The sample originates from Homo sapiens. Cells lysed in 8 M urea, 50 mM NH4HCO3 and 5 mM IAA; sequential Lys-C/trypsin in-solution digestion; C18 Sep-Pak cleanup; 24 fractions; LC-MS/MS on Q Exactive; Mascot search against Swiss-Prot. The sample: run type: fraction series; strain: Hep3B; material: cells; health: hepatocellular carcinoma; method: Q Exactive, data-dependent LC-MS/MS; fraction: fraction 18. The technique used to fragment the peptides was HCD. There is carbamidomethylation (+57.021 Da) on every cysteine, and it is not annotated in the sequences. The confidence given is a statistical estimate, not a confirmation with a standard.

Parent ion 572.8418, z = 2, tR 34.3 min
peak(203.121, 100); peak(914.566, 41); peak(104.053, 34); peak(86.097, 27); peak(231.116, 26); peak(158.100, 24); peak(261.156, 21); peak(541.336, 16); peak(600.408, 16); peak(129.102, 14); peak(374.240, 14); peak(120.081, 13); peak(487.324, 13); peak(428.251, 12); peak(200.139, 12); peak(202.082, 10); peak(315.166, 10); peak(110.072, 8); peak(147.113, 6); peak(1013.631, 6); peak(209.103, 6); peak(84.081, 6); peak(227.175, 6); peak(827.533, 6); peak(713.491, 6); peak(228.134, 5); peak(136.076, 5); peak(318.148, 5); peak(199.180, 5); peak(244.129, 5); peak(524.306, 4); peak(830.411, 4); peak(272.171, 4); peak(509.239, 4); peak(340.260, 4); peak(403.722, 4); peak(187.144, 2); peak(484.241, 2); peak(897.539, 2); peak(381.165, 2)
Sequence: MVSNILLINK (confident, 99%)
Modifications: none; Calculated monoisotopic mass: 1143.6686 Da; Error: +0.4 ppm; Explained intensity: 81%; Protein match: Guanine deaminase (GDA, Q9Y2T3); Organism: Homo sapiens; Residues the ladder does not order: none
What each peak is:
- 84.081: imm K-NH3
- 86.097: imm L/I
- 104.053: imm M
- 129.102: y1-H2O
- 147.113: y1
- 199.180: internal IL-CO
- 200.139: internal NI-CO
- 202.082: internal SN
- 203.121: a2
- 227.175: internal IL
- 228.134: internal NI
- 231.116: b2
- 244.129: y2-NH3
- 261.156: y2
- 315.166: internal SNI
- 318.148: b3
- 340.260: internal ILL
- 374.240: y3
- 428.251: internal SNIL
- 487.324: y4
- 600.408: y5
- 713.491: y6
- 827.533: y7
- 897.539: y8-NH3
- 914.566: y8
- 1013.631: y9